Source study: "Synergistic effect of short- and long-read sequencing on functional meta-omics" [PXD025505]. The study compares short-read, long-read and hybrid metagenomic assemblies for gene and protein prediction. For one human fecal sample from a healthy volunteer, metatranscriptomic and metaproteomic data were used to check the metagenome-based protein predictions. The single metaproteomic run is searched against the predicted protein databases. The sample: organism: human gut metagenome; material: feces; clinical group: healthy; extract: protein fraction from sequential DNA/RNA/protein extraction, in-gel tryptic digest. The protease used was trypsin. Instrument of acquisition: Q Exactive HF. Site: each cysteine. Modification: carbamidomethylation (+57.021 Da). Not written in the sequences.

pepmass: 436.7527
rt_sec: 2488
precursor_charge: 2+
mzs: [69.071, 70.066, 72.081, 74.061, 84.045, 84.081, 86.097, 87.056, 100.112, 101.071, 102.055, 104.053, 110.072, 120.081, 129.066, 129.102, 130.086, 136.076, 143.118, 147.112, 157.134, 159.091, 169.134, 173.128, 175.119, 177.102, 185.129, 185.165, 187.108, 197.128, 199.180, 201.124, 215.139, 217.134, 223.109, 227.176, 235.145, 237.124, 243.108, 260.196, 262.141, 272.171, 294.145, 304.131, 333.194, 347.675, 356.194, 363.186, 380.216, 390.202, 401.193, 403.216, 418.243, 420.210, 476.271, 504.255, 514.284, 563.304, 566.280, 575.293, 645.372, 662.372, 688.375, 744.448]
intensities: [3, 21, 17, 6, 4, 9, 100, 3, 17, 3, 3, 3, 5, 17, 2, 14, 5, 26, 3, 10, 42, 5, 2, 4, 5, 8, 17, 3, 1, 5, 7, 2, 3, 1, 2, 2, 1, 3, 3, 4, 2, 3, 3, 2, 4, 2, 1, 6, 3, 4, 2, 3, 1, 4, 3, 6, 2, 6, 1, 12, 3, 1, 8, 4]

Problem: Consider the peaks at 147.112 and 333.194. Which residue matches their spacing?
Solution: The gap amounts to 186.082; the matching residue is tryptophan (W) at residue mass 186.079.

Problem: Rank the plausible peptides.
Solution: AIIAGNWK [98%]

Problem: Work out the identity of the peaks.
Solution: 147.112 (y1); 333.194 (y2); 504.255 (y4); 575.293 (y5); 688.375 (y6); 185.129 (b2); 129.102 (y1-H2O); 130.086 (y1-NH3); 157.134 (a2); 101.071 (int AG-CO); 129.066 (int AG); 199.180 (int II-CO); 227.176 (int II); 243.108 (int AGN); 356.194 (int IAGN); 84.081 (imm(K-NH3)); 86.097 (imm(L/I)); 87.056 (imm(N)); 159.091 (imm(W))

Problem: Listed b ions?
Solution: b2.

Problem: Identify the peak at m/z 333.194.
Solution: The signal at m/z 333.194 is annotated y2: the last 2 residues (WK), charge 1+.

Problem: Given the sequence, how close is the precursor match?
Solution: Computed m/z 436.7531, giving -0.8 ppm error.

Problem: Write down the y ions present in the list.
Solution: y1, y2, y4, y5 and y6.